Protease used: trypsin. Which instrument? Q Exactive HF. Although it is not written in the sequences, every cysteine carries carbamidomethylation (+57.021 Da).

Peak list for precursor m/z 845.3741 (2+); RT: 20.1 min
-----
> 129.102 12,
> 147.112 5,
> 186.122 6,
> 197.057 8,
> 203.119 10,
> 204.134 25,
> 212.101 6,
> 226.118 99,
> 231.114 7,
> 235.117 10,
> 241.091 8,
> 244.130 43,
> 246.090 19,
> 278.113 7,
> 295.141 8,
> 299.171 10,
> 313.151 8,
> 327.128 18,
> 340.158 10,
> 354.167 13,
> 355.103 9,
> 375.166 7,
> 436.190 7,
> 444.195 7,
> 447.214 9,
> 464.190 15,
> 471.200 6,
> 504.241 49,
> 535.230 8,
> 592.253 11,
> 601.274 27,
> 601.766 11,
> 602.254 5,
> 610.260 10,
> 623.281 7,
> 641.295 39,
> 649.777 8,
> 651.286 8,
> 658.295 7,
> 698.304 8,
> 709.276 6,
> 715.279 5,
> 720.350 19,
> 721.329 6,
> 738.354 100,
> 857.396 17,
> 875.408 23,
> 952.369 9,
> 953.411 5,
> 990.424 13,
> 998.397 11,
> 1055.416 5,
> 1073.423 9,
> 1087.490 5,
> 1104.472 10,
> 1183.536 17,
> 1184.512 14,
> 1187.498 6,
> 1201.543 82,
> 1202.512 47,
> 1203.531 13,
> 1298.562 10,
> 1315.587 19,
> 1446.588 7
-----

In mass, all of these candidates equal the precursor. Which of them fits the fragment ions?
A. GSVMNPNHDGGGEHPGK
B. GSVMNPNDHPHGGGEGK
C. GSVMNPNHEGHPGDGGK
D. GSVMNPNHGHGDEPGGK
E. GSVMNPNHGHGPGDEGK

Best fit: B
b and y ions matched to peaks: 11 for A, 15 for B, 10 for C, 11 for D and 10 for E.

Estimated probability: 99%
Fragment annotation: y1-H2O (129.102), y1 (147.112), y2-H2O (186.122), internal VM-CO (203.119), y2 (204.134), internal NP (212.101), b3-H2O (226.118), internal VM (231.114), internal HP (235.117), b3 (244.130), internal MN (246.090), internal PND (327.128), b4 (375.166), y5 (447.214), internal PNDH (464.190), b5-H2O (471.200), y6 (504.241), y12²⁺ (601.274), y7-H2O (623.281), y7 (641.295), y13-NH3²⁺ (649.777), y13²⁺ (658.295), y8-H2O (720.350), y8-NH3 (721.329), y8 (738.354), y9-H2O (857.396), y9 (875.408), y10 (990.424), y11 (1104.472), y12-H2O (1183.536), y12-NH3 (1184.512), y12 (1201.543), y13-NH3 (1298.562), y13 (1315.587)